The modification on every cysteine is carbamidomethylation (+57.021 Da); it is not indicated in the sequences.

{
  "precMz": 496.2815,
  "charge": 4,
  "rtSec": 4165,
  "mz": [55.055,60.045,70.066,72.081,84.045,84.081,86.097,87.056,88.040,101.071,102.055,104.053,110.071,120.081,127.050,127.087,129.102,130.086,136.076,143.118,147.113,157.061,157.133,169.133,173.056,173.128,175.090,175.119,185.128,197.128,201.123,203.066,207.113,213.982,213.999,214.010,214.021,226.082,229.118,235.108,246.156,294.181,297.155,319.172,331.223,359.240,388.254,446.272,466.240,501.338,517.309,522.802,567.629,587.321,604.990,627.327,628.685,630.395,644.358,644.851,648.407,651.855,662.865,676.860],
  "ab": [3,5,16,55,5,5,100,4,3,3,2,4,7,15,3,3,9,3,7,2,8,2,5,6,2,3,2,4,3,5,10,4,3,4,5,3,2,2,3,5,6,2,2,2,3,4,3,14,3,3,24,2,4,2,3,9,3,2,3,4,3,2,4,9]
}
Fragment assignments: imm S 60.045 | imm P 70.066 | imm V 72.081 | imm E-H2O 84.045 | imm K-NH3 84.081 | imm L/I 86.097 | imm N 87.056 | imm D 88.040 | imm E 102.055 | internal-AI-CO 157.133 | a2 169.133 | internal-SI-CO 173.128 | y1 175.119 | internal-AI 185.128 | b2 197.128 | internal-SI 201.123 | y2 246.156 | y3 359.240 | y4 446.272 | y5 517.309 | b11 2+ 627.327 | y6 630.395 | b12 2+ 676.860
Candidate: VPTDKEAIRENVLASIAR (confidence 90%)
Modified residues: none
Molecular formula: C85H148N26O28
Mass error: +0.6 ppm
Explained intensity: 66%
Protein: Aldose reductase (CNAG_02722, J9VHS0)
Protein positions: 83-100
Organism: Cryptococcus neoformans
Neutral mass: 1981.097 Da
Residues the ladder does not order: V1-P2, T3-N11

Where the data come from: The sample is from Cryptococcus neoformans VNI. The sample: strain: clinical isolate 2807 (VNI); material: cytoplasmic protein extract of yeast cells; medium: minimal medium. The digesting enzyme was trypsin. Measured on Q Exactive HF.